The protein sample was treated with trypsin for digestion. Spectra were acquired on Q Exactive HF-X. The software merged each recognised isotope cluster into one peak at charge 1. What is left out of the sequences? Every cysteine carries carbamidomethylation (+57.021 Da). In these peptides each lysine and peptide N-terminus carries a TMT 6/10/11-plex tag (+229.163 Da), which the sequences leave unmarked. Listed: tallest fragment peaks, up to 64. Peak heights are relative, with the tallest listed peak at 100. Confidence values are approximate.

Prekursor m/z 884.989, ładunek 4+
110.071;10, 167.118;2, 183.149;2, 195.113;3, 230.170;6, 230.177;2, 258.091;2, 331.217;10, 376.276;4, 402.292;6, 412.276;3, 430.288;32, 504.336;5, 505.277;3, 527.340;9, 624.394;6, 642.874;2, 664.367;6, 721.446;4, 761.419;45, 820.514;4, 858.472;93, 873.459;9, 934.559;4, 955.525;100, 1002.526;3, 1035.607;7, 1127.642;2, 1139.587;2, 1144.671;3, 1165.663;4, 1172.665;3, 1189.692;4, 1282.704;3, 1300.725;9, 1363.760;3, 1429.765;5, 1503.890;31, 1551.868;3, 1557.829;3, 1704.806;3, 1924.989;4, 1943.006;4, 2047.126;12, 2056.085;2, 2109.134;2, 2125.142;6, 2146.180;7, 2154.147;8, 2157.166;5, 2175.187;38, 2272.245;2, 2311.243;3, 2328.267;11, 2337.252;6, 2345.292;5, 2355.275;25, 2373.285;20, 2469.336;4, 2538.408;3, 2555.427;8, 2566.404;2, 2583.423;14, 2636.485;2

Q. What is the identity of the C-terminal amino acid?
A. Lysine (K)

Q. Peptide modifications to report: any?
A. No, there is none to report.

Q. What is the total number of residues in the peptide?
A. Residues: 25.

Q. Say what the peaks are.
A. 376.276 y1 +K | 504.336 y2 +Q | 664.367 y3 +C | 761.419 y4 +P | 858.472 y5 +P | 955.525 y6 +P | 1165.663 y8 +PL | 1363.760 y10 +PT | 331.217 b1 +T | 430.288 b2 +V | 527.340 b3 +P | 624.394 b4 +P | 721.446 b5 +P | 820.514 b6 +V | 934.559 b7 +N | 1035.607 b8 +T | 1172.665 b9 +H | 1300.725 b10 +Q | 1429.765 b11 +E | 1557.829 b12 +Q | 2469.336 b18 | 412.276 b2-H2O | 1282.704 b10-H2O | 2157.166 b15-NH3 | 2355.275 b17-NH3 | 402.292 a2 | 1144.671 a9 | 167.118 internal PP-CO | 195.113 internal PP | 258.091 internal PC | 505.277 internal PPPVN | 110.071 imm(H) | 230.170 intact tag

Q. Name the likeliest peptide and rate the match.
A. TVPPPVNTHQEQMKQPTPLPPPCQK
Est. probability: 99%

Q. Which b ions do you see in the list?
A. b1, b2, b3, b4, b5, b6, b7, b8, b9, b10, b11, b12 and b18.

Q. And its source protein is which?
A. Involucrin (IVL, P07476), residues 22 to 46.

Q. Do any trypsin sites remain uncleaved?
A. 1 altogether: after K14.

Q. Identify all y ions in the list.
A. y1, y2, y3, y4, y5, y6, y8 and y10.